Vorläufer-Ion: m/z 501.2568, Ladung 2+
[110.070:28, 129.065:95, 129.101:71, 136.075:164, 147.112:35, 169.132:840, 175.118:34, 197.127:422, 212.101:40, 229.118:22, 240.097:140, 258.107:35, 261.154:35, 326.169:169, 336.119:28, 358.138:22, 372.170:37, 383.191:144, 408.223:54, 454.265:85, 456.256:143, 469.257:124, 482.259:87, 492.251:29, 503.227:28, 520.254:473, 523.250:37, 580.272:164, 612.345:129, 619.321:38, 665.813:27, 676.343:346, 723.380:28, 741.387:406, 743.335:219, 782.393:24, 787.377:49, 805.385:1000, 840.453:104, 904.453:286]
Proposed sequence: PVEGVPM(+15.99)TR
Assignment confidence: 98%
Other contenders: n/a
Elemental formula: C42H72N12O14S | Theoretical neutral mass: 1000.5012 Da | Error: -2.1 ppm | Bond coverage: 6 of 8 | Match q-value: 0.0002
What each peak is:
[110.070:28 ?, 129.065:95 ?, 129.101:71 ?, 136.075:164 ?, 147.112:35 ?, 169.132:840 a2, 175.118:34 y1, 197.127:422 b2, 212.101:40 ?, 229.118:22 VE internal, 240.097:140 ?, 258.107:35 ?, 261.154:35 ?, 326.169:169 b3, 336.119:28 ?, 358.138:22 ?, 372.170:37 ?, 383.191:144 b4, 408.223:54 ?, 454.265:85 a5, 456.256:143 y4-CH4SO, 469.257:124 p-CH4SO++, 482.259:87 b5, 492.251:29 p-H2O++, 503.227:28 y4-NH3, 520.254:473 y4, 523.250:37 ?, 580.272:164 ?, 612.345:129 y6-CH4SO, 619.321:38 y5, 665.813:27 ?, 676.343:346 y6, 723.380:28 ?, 741.387:406 y7-CH4SO, 743.335:219 ?, 782.393:24 ?, 787.377:49 y7-H2O, 805.385:1000 y7, 840.453:104 y8-CH4SO, 904.453:286 y8]

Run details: Species in the dataset: Yarrowia lipolytica and Rhodotorula toruloides. Experimental condition: strain: IFO0880; material: cells; method: label-free data-dependent acquisition, Orbitrap Fusion Lumos. Protein cleavage by trypsin. Fragmented using HCD.